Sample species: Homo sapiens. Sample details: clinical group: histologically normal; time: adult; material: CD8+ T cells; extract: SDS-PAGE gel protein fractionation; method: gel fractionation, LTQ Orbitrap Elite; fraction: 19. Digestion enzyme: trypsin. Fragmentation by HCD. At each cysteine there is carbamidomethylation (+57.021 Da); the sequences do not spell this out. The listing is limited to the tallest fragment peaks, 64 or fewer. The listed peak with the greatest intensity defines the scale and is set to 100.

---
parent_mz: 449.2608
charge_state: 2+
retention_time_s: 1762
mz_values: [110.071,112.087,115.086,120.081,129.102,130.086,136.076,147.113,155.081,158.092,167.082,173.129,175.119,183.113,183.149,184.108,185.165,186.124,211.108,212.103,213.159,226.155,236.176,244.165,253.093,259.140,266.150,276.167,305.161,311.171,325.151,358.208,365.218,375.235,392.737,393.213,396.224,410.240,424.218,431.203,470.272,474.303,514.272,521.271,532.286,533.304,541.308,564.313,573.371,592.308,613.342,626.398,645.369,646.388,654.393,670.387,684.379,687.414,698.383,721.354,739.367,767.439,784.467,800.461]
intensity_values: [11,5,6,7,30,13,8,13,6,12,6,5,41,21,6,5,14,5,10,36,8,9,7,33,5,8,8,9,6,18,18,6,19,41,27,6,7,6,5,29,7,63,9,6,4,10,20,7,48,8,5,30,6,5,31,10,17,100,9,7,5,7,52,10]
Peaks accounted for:
y1: 175.119
y2: 276.167
y3: 375.235
y4: 474.303
y5: 573.371
y6: 687.414
y7: 784.467
y7++: 392.737
b2: 211.108
b3: 325.151
b4: 424.218
y1-NH3: 158.092
y2-NH3: 259.140
y3-NH3: 358.208
y6-NH3: 670.387
y7-NH3: 767.439
a2: 183.113
a4: 396.224
internal PN-CO: 184.108
internal PN: 212.103
internal PNV: 311.171
internal PNVV: 410.240
imm R-NH3: 112.087
Best candidate: [Acetyl]-APNVVVTR - 0.99
Molecular formula: C39H68N12O12
Precursor mass error: -1.0 ppm
Explained intensity: 55%
From protein: Rho GDP-dissociation inhibitor 2 (ARHGDIB, P52566)
Neutral mass: 896.507 Da